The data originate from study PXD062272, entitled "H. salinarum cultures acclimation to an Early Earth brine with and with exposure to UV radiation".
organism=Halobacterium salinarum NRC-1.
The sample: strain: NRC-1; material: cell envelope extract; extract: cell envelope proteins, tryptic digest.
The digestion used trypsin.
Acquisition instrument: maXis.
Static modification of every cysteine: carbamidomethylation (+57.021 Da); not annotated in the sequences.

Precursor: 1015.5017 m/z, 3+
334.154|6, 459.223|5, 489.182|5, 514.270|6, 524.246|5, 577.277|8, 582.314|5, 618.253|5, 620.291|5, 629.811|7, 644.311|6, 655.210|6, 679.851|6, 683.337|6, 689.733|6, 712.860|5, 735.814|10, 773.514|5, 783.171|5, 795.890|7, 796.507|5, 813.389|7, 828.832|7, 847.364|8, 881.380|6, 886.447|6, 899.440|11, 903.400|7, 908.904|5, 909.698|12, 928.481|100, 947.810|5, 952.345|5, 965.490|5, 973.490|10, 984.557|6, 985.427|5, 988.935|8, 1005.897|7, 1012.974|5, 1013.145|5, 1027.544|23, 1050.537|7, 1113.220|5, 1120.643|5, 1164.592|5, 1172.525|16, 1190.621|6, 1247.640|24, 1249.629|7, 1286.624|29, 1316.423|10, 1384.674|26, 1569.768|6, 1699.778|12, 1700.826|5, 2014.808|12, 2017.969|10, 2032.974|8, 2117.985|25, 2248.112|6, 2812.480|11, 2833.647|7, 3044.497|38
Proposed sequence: FWLEHATSEAIVADQVGYVPLSQEAQR
How sure: 0.90
Modified residues: none; Theoretical neutral mass: 3043.5039 Da; Intensity explained: 41%; Backbone bonds with an ion: 7 of 26; From protein: ABC-type transport system periplasmicsubstrate-binding protein (Probable substrate phosphate) (phoX, Q9HS10); Neutral mass: 3043.483 Da
Fragment assignments: y8 (928.481), y9 (1027.544), y9 2+ (514.270), y10 (1190.621), y11 (1247.640), b2 (334.154), b10 (1172.525), b12 (1384.674), b16 2+ (899.440), b18 (2017.969), prec (3044.497)